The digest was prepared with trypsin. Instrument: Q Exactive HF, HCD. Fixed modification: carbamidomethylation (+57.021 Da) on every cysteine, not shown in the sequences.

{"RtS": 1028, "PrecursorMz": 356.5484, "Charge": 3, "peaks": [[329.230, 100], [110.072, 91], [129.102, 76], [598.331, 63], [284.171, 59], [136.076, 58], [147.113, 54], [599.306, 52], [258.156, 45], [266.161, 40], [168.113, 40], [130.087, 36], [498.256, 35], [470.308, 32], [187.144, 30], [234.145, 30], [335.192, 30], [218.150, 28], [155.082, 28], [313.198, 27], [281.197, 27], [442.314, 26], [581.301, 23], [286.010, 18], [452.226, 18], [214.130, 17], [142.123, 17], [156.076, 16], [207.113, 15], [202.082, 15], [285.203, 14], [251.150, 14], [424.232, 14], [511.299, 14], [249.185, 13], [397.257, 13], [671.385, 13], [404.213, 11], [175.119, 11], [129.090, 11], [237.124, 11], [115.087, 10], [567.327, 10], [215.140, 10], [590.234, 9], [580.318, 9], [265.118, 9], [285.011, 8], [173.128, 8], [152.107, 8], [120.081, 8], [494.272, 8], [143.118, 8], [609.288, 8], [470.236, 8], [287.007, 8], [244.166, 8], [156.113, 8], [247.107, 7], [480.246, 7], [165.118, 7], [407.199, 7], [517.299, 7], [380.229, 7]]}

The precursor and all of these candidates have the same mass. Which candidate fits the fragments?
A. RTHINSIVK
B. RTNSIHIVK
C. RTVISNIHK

Option C.

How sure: very high
Peak identities: 110.07 = Imm-H, 129.10 = y1-H2O, 130.09 = y1-NH3, 147.11 = y1, 258.16 = b2, 266.16 = y2-H2O, 284.17 = y2, 329.23 = a3, 380.23 = y3-NH3, 397.26 = y3, 442.31 = a4, 452.23 = int. SNIH, 470.31 = b4, 494.27 = y4-NH3, 511.30 = y4, 580.32 = y5-H2O, 581.30 = y5-NH3, 598.33 = y5, 671.39 = b6